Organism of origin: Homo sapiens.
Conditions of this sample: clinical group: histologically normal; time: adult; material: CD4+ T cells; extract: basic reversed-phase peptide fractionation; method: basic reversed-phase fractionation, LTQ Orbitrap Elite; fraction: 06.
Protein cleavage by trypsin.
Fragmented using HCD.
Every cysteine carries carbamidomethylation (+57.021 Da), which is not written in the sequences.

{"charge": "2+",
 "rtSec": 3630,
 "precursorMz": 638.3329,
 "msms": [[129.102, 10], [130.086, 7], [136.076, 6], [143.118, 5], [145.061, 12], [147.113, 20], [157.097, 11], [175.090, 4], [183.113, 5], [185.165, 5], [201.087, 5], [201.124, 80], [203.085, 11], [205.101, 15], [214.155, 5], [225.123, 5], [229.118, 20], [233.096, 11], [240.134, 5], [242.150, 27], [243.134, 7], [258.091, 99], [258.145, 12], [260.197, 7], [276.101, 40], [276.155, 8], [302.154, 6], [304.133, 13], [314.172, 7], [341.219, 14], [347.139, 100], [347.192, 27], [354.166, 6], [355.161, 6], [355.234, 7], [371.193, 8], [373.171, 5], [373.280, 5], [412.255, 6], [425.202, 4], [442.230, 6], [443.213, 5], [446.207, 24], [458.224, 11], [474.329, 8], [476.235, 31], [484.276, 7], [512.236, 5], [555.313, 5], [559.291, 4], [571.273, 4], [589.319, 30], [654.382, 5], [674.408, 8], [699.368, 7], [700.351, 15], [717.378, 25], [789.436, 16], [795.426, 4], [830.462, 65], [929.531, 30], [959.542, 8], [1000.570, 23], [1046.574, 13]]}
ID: (carb)-TMAVLQIEAEK
Certainty: 99%
Other possibilities: none
Mods: carbamylation on the N-terminus; Elemental formula: C54H94N14O19S; Monoisotopic mass: 1274.6540 Da; Intensity explained: 72%; Organism: Homo sapiens
Ion assignments: 147.113 = y1; 276.155 = y2; 347.192 = y3; 476.235 = y4; 589.319 = y5; 717.378 = y6; 830.462 = y7; 929.531 = y8; 1000.570 = y9; 145.061 = b1; 276.101 = b2; 347.139 = b3; 446.207 = b4; 559.291 = b5; 129.102 = y1-H2O; 130.086 = y1-NH3; 258.145 = y2-H2O; 458.224 = y4-H2O; 699.368 = y6-H2O; 700.351 = y6-NH3; 258.091 = b2-H2O; 175.090 = internal MA-CO; 201.087 = internal EA; 203.085 = internal MA; 214.155 = internal LQ-CO; 225.123 = internal IE-H2O; 242.150 = internal LQ; 243.134 = internal IE; 302.154 = internal MAV; 314.172 = internal IEA; 341.219 = internal VLQ; 355.234 = internal LQI; 371.193 = internal QIE; 412.255 = internal AVLQ; 442.230 = internal QIEA; 443.213 = internal IEAE; 484.276 = internal LQIE